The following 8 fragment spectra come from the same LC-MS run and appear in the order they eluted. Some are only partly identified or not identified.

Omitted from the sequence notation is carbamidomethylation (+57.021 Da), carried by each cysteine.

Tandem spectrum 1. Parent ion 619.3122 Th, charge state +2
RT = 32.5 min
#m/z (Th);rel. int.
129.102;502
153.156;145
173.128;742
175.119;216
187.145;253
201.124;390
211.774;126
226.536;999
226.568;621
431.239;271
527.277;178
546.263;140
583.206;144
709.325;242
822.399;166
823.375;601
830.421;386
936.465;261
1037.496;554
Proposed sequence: TVTLNYDAQGR
Certainty: secure
Runners-up: none found
Fragment matches: y1 175.119; y4 431.239; y5 546.263; y6 709.325; y7 823.375; y8 936.465; y9 1037.496; b2 201.124; a2 173.128

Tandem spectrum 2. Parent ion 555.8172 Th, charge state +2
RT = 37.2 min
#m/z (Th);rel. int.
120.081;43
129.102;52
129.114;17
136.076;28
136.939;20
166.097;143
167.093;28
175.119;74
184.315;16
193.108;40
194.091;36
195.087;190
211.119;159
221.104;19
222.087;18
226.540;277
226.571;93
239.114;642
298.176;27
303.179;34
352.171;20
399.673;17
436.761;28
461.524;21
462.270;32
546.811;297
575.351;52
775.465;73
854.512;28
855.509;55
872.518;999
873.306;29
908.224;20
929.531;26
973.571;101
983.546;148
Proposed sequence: HTPSILSLSR
Certainty: secure
Runners-up: none found
Fragment matches: y1 175.119; y4 462.270; y5 575.351; y7 775.465; y8 872.518; y8²⁺ 436.761; y9 973.571; b2 239.114; y8-H2O 854.512; b2-H2O 221.104; a2 211.119; prec-H2O²⁺ 546.811; int. PSI 298.176; Imm-R 129.114

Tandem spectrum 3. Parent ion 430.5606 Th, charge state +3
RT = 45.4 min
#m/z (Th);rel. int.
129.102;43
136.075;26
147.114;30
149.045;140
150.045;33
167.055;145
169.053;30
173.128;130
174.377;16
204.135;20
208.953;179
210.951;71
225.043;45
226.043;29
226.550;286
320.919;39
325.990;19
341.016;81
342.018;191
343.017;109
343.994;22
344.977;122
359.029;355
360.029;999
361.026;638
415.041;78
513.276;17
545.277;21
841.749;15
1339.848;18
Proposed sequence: SLEGRPWLM(ox)GK
Certainty: probable
Runners-up: none found
Fragment matches: y1 147.114; y2 204.135; y9²⁺ 545.277; y1-H2O 129.102; y9-CH4SO²⁺ 513.276; a2 173.128

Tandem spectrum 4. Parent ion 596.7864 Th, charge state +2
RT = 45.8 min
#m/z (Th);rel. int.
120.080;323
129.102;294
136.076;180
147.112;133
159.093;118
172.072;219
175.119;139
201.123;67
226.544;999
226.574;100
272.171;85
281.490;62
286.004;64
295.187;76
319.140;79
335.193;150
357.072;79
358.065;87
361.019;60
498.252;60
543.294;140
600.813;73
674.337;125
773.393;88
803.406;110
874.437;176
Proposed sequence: GNFTQFYSTK
Certainty: secure
Runners-up: none found
Fragment matches: y1 147.112; y3 335.193; y4 498.252; y6 773.393; y7 874.437; b2 172.072; b3 319.140; y1-H2O 129.102; Imm-F 120.080; Imm-Y 136.076

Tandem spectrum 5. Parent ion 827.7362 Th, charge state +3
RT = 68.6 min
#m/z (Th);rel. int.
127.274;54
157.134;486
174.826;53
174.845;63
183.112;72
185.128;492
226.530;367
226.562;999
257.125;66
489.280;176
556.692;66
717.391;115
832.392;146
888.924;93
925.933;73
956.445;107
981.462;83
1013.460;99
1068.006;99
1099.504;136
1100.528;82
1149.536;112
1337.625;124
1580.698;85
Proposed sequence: ALVTANAIM(ox)NEFDKDDLDSVQR
Certainty: probable
Runners-up: none found
Fragment matches: y4 489.280; y6 717.391; y11 1337.625; y13 1580.698; y16²⁺ 956.445; y17²⁺ 1013.460; y19²⁺ 1099.504; b2 185.128; y17-CH4SO²⁺ 981.462; a2 157.134; int. ANA 257.125

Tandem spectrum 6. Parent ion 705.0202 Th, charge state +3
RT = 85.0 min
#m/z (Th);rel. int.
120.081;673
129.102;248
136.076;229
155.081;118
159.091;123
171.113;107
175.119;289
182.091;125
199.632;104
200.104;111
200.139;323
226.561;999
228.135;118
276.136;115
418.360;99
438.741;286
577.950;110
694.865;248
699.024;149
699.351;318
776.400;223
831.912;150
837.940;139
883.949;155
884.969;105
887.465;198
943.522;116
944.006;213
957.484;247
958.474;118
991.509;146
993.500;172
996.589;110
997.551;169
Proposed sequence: QAFSQYGNILDSIVMRDR
Certainty: probable
Runners-up: none found
Fragment matches: y1 175.119; y7²⁺ 438.741; y8 991.509; y12²⁺ 694.865; y13²⁺ 776.400; y15²⁺ 883.949; y16²⁺ 957.484; b2 200.104; y14-NH3²⁺ 831.912; b2-H2O 182.091; prec-H2O³⁺ 699.024; prec-NH3³⁺ 699.351; int. NI-CO 200.139; int. NI 228.135; Imm-F 120.081; Imm-Y 136.076

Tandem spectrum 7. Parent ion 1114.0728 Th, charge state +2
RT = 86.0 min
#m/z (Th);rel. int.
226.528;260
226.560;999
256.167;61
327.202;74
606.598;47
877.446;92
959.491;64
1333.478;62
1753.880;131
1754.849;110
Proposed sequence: ALAAFPNGAQDLVVDDGEGVLR
Certainty: uncertain
Runners-up: none found
Fragment matches: y9 959.491; y17 1753.880; y17²⁺ 877.446; b3 256.167; b4 327.202

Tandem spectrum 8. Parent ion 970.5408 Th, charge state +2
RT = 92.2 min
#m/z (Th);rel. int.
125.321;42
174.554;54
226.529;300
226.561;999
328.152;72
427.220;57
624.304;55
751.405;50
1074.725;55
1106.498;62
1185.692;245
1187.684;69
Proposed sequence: TPEVSQIPLIINYDLPK
Certainty: uncertain
Runners-up: none found
Fragment matches: y10 1185.692; b3 328.152; b4 427.220; b6-H2O 624.304

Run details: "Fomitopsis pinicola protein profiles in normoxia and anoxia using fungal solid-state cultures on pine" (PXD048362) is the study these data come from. Sample species: Fomitopsis pinicola. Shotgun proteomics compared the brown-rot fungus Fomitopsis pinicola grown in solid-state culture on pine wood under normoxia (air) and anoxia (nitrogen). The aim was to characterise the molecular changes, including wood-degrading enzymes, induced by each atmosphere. Enzymatic digestion was performed using trypsin. Data acquired on Orbitrap Exploris 480.